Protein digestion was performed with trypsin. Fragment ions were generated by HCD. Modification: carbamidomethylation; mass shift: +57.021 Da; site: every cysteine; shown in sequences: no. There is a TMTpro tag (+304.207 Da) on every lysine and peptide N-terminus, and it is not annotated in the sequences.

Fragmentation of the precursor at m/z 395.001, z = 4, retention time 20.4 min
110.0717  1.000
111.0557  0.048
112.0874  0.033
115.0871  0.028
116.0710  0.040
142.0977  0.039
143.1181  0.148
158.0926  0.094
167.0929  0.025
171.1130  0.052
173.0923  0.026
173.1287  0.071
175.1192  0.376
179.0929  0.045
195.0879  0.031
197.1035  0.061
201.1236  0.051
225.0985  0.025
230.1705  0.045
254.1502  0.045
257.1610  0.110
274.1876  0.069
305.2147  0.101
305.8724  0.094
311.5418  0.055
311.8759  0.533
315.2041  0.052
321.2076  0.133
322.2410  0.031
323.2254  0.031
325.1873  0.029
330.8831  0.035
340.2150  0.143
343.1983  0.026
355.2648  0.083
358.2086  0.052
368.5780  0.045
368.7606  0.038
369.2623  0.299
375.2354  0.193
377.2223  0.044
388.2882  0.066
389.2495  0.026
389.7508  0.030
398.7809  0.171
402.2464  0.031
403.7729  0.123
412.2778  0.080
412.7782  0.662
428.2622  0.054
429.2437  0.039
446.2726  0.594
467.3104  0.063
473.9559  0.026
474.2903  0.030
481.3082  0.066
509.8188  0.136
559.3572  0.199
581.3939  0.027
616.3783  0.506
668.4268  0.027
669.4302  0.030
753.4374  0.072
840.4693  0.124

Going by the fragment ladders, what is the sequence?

Precursor neutral mass is 1575.975 Da (m/z 395.001, charge state 4+).

Take water plus a proton (19.018) as the start and read the y series from the C-terminus:
y1 175.1192: +156.1014 = R
y2 274.1876: +99.0684 = V
y3 375.2354: +101.0478 = T
y4 446.2726: +71.0372 = A
y5 559.3572: +113.0846 = L/I
y6 616.3783: +57.0211 = G
y7 753.4374: +137.0591 = H
y8 840.4693: +87.0319 = S
Final y -> MH+: 736.51 = K(+304.21) with the terminal +304.21

Matched peptide: KSHGLATVR. Calculated mass: 1575.971 Da. The ladders do not distinguish L from I.

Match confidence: confident, 99%
Peaks accounted for: 110.07 [Imm-H] | 112.09 [Imm-R-17] | 143.12 [internal GL-28] | 158.09 [y1-17] | 167.09 [internal HG-28] | 171.11 [internal GL] | 173.09 [internal AT] | 173.13 [internal TV-28] | 175.12 [y1] | 195.09 [internal HG] | 197.10 [internal SH-28] | 201.12 [internal TV] | 225.10 [internal SH] | 257.16 [y2-17] | 274.19 [y2] | 305.21 [tag ion] | 321.21 [b3^3+] | 340.22 [b4^3+] | 343.20 [internal GLAT] | 358.21 [y3-17] | 369.26 [b1^2+] | 375.24 [y3] | 377.22 [y7^2+] | 403.77 [b2-18^2+] | 412.78 [b2^2+] | 428.26 [y4-18] | 429.24 [y4-17] | 446.27 [y4] | 481.31 [b3^2+] | 509.82 [b4^2+] | 559.36 [y5] | 616.38 [y6] | 753.44 [y7] | 840.47 [y8]